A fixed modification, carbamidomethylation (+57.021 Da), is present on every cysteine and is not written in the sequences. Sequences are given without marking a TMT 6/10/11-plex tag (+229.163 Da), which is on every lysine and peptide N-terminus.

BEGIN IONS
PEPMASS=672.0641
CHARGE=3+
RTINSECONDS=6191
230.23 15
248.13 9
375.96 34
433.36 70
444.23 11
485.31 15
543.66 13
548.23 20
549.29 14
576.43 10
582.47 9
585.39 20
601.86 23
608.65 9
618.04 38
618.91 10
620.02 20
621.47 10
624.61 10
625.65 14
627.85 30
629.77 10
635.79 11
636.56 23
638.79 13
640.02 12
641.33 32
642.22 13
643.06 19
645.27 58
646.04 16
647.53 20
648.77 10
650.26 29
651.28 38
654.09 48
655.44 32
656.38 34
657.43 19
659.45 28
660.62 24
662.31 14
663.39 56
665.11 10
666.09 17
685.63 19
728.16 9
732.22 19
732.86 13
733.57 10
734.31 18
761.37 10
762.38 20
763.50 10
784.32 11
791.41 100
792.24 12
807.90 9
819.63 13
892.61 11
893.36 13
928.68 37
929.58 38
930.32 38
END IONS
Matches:
  FLPRPEVTISPDGK - 99%
Modifications: only the fixed ones; Formula: C87[13C]8H154N20[15N]2O25; Theoretical neutral mass: 2013.1665 Da; Matched intensity: 29%; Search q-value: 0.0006; Protein: F-box domain-containing protein (PAPYR_10312, A0ABQ8UC04); Residues: 124-137; Taxon: Paratrimastix pyriformis; Precursor neutral mass: 2013.170 Da; Order taken from the database: L2-R4, P5-E6, V7-T8
Identified fragments: 375.96 -> y1 | 433.36 -> y2 | 485.31 -> b6++ | 548.23 -> y3 | 585.39 -> b8++ | 636.56 -> y10++ | 645.27 -> y4 | 666.09 -> parent-H2O+++ | 685.63 -> b10++ | 732.22 -> y5 | 791.41 -> b12++ | 819.63 -> y13++

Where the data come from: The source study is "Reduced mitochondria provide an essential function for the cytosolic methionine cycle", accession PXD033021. Material from Paratrimastix pyriformis was analysed. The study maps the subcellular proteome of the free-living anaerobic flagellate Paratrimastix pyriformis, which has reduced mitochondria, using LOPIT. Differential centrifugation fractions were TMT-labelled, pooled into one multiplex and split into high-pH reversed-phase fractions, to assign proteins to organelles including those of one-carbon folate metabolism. Experimental condition: material: cells; tmt channels: differential centrifugation subcellular fractions (LOPIT). Digested with trypsin. Fragmentation was carried out by CID, with Orbitrap Fusion as the instrument. Fragment m/z values are accurate only to about 0.5.